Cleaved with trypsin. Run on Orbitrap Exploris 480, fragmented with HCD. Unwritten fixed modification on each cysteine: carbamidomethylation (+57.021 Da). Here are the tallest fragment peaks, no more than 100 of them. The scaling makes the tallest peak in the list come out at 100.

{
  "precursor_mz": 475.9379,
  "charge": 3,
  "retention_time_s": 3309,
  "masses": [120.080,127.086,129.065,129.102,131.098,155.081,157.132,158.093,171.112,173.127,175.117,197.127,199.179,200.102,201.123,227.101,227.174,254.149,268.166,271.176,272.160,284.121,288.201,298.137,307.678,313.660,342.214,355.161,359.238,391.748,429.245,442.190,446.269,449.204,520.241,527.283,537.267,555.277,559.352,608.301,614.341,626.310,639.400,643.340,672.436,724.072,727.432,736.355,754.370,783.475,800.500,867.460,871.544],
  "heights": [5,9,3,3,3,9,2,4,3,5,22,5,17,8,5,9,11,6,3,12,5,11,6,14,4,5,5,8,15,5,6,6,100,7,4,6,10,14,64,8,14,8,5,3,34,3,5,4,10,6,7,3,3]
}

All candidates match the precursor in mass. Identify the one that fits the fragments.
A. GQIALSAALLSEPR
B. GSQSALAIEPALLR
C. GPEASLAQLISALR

C, that is, GPEASLAQLISALR.

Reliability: 0.99
What each peak is: 127.086 = a2; 155.081 = b2; 158.093 = y1-NH3; 173.127 = internal SL-CO; 175.117 = y1; 199.179 = internal LI-CO; 200.102 = internal AQ; 201.123 = internal SL; 227.101 = internal PE; 227.174 = internal LI; 254.149 = internal ASL-H2O; 271.176 = y2-NH3; 272.160 = internal ASL; 284.121 = b3; 288.201 = y2; 298.137 = internal PEA; 342.214 = y3-NH3; 355.161 = b4; 359.238 = y3; 391.748 = y7-H2O++; 429.245 = y4-NH3; 442.190 = b5; 446.269 = y4; 527.283 = a6; 537.267 = b6-H2O; 555.277 = b6; 559.352 = y5; 608.301 = b7-H2O; 626.310 = b7; 672.436 = y6; 736.355 = b8-H2O; 754.370 = b8; 783.475 = y7-NH3; 800.500 = y7; 867.460 = b9